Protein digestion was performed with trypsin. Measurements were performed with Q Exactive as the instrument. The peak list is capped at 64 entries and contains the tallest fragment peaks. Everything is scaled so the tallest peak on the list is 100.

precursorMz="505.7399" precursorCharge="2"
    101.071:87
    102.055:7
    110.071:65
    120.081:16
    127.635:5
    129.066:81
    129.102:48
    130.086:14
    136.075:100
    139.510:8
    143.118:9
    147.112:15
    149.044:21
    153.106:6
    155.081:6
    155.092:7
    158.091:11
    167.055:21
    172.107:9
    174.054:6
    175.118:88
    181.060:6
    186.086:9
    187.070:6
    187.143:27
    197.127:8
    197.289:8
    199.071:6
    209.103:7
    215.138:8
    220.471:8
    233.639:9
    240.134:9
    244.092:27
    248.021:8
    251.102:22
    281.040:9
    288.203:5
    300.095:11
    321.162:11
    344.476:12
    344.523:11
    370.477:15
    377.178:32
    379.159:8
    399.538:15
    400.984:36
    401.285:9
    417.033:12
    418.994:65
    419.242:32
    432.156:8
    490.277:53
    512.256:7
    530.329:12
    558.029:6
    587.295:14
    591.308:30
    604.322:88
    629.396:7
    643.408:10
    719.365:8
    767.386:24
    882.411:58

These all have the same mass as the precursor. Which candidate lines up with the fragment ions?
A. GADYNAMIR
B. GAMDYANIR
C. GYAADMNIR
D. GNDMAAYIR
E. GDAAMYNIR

The answer is GADYNAMIR, option A. Matching the b and y ions to the spectrum gives 9 for A, 4 for B, 2 for C, 2 for D and 4 for E.

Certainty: almost certain
Identified fragments: y1 at 175.12; y2 at 288.20; y3 at 419.24; y4 at 490.28; y5 at 604.32; y6 at 767.39; y7 at 882.41; b2 at 129.07; b3 at 244.09; y1-NH3 at 158.09; y5-NH3 at 587.30; a2 at 101.07; internal NA at 186.09; internal AD at 187.07; imm(Y) at 136.08